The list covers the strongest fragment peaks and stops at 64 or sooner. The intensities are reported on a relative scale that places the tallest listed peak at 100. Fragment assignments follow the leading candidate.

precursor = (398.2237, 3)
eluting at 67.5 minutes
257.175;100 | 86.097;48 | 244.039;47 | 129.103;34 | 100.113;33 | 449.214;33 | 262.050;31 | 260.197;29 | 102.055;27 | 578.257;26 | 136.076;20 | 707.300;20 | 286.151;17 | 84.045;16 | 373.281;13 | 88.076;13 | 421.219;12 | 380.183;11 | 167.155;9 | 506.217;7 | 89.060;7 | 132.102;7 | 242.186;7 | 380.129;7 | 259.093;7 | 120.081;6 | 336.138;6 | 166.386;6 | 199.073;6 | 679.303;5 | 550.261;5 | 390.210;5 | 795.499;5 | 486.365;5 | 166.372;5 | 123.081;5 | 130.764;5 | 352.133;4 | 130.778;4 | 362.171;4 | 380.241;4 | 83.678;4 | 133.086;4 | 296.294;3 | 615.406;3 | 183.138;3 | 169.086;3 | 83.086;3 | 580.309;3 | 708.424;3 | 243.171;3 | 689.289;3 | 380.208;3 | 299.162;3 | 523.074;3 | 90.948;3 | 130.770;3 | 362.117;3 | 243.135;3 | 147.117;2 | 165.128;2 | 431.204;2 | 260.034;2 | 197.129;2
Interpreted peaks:
* 86.097 = imm. L/I
* 449.214 = b3
* 260.197 = y2
* 102.055 = imm. E
* 578.257 = b4
* 136.076 = imm. Y
* 707.300 = b5
* 286.151 = b2
* 84.045 = imm. E-H2O
* 373.281 = y3
* 421.219 = a3
* 132.102 = y1
* 242.186 = y2-H2O
* 679.303 = a5
* 550.261 = a4
* 486.365 = y4
* 615.406 = y5
* 243.171 = y2-NH3
* 689.289 = b5-H2O
* 431.204 = b3-H2O
Proposed sequence: REYEELIKL - confident, 99%
Chemical formula: C54H89N13O17
Calculated mass: 1191.6499 Da
Mass error: -0.6 ppm
Intensity explained: 42%
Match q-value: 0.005
Protein match: Nexilin (NEXN, Q0ZGT2)
Protein positions: 429-437
Order not fixed by the main ion series: R1-E2

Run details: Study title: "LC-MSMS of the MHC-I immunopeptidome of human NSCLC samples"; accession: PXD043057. Sample organism: Homo sapiens. Frozen tumor tissue homogenized in CHAPS lysis buffer; MHC I complexes immunoprecipitated with W6/32 antibody beads, acid-eluted, peptides desalted on C18 stage tips; label-free nanoLC-MS/MS (C18, positive mode) on Q Exactive HF or Orbitrap Exploris 480. Peptides analyzed as is, no protease digest.